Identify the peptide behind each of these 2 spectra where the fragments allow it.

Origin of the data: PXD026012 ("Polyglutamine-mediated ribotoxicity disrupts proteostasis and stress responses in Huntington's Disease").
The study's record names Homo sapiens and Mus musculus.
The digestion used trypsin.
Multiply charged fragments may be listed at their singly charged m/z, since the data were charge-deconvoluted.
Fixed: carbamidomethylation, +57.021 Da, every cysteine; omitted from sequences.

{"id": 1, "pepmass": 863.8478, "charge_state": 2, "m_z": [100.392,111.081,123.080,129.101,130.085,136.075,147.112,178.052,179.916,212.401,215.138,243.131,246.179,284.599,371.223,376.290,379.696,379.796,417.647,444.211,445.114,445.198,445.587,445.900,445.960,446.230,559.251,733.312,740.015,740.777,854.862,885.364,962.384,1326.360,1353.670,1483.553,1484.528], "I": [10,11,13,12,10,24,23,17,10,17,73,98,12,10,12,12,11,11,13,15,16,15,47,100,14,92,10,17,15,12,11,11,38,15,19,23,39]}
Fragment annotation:
- y(1) +K, 147.112
- b(2) +LE, 243.131
- y(1)-18, 129.101
- y(1)-17, 130.085
- a(2), 215.138
Sequence: LEACGPGSSCSSEEEK, tentative

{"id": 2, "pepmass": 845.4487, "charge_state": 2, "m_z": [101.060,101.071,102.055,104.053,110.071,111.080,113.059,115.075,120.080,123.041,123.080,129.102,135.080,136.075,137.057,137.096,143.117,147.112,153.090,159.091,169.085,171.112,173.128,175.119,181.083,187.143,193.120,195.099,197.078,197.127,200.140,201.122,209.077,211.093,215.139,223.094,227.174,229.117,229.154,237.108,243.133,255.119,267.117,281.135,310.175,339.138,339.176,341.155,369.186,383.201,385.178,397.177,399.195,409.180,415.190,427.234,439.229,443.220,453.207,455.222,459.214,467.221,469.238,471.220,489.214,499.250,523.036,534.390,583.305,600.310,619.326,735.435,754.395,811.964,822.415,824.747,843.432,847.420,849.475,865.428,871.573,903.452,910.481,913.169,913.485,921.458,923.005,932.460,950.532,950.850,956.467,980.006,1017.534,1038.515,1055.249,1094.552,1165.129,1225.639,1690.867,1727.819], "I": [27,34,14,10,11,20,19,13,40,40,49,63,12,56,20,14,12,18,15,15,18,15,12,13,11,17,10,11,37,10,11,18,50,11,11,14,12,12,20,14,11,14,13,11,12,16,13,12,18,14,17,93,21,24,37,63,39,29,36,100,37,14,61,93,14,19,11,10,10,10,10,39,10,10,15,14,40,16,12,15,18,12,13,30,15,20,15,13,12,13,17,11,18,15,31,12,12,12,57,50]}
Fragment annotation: none
Sequence: no reliable match